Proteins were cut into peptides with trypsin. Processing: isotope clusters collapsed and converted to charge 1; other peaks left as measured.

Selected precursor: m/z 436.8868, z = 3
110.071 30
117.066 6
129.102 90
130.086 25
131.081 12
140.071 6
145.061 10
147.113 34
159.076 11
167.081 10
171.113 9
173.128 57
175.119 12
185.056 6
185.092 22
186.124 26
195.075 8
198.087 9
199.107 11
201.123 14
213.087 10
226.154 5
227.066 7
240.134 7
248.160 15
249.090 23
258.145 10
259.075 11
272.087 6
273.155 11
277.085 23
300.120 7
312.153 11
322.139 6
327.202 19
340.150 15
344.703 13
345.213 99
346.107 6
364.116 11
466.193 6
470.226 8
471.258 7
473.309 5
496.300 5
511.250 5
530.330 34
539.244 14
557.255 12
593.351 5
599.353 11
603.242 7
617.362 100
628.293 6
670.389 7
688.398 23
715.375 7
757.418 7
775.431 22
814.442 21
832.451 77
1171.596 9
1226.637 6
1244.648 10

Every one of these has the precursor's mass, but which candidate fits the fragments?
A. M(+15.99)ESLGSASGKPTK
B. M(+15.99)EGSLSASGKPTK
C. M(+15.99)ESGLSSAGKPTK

Final answer: A, M(+15.99)ESLGSASGKPTK. In terms of matched b and y ions, the counts are 12 for A, 10 for B and 10 for C.

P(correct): 99%
Interpreted peaks: [(117.066, "GS-CO internal"), (129.102, "y1-H2O"), (130.086, "y1-NH3"), (131.081, "SA-CO internal"), (145.061, "GS internal"), (147.113, "y1"), (159.076, "SA internal"), (171.113, "LG internal"), (173.128, "SL-CO internal"), (186.124, "GK internal"), (199.107, "PT internal"), (201.123, "SL internal"), (213.087, "b2-CH4SO"), (226.154, "KP internal"), (240.134, "SLG-H2O internal"), (248.160, "y2"), (249.090, "a2"), (258.145, "SLG internal"), (259.075, "b2-H2O"), (273.155, "SGK internal"), (277.085, "b2"), (300.120, "b3-CH4SO"), (327.202, "y3-H2O"), (344.703, "y7++"), (345.213, "y3"), (346.107, "b3-H2O"), (364.116, "b3"), (470.226, "b5-CH4SO"), (473.309, "y4"), (530.330, "y5"), (557.255, "b6-CH4SO"), (599.353, "y6-H2O"), (603.242, "b6-H2O"), (617.362, "y6"), (628.293, "b7-CH4SO"), (670.389, "y7-H2O"), (688.398, "y7"), (757.418, "y8-H2O"), (775.431, "y8"), (814.442, "y9-H2O"), (832.451, "y9")]